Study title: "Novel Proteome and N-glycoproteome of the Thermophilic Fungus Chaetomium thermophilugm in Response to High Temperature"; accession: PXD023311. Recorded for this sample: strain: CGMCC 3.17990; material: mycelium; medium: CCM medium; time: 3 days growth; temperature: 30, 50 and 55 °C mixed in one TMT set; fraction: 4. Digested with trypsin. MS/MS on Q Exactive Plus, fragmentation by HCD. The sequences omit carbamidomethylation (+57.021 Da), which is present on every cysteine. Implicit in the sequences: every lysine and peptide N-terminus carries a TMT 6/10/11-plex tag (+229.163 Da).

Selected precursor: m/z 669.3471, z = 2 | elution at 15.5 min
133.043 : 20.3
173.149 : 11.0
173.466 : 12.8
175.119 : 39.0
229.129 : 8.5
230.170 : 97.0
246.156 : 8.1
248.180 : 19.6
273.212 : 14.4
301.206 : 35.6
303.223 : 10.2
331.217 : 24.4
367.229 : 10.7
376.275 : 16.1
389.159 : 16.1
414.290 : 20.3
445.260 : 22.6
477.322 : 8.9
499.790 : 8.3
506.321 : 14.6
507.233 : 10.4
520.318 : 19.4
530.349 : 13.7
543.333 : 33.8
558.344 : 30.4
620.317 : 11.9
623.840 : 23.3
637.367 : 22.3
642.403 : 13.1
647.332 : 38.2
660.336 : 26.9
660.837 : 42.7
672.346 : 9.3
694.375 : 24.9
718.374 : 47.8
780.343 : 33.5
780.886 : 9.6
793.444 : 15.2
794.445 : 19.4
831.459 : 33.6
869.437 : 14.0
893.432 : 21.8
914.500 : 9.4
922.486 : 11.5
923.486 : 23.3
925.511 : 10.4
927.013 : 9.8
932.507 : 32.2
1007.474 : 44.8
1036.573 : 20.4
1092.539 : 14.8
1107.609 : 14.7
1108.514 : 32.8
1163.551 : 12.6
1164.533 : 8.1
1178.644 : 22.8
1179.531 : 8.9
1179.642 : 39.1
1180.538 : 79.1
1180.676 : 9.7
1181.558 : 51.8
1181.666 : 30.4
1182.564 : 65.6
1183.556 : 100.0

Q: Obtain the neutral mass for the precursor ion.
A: With 1.00728 as the proton mass, (m/z − 1.00728) × 2 = 1336.680 Da.

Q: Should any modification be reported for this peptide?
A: No modification to report.

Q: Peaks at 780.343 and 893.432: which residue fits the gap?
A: Peak-to-peak difference 113.089; matches leucine or isoleucine (L/I), residue mass 113.084.

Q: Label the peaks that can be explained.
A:
ion	m/z
immonium C(cam)	133.043
y1	175.119
y2-NH3	229.129
intact tag	230.170
y2	246.156
a1	303.223
b1	331.217
y3-NH3	389.159
b2	445.260
y4	507.233
a3	530.349
b3	558.344
y5	620.317
parent-H2O++	660.336
parent-NH3++	660.837
b4	718.374
y6	780.343
b5	831.459
y7	893.432
b6-H2O	914.500
b6	932.507
y8	1007.474
b7	1092.539

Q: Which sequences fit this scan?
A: TNICLTCAR 0.99

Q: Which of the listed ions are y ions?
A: y1, y2, y4, y5, y6, y7 and y8.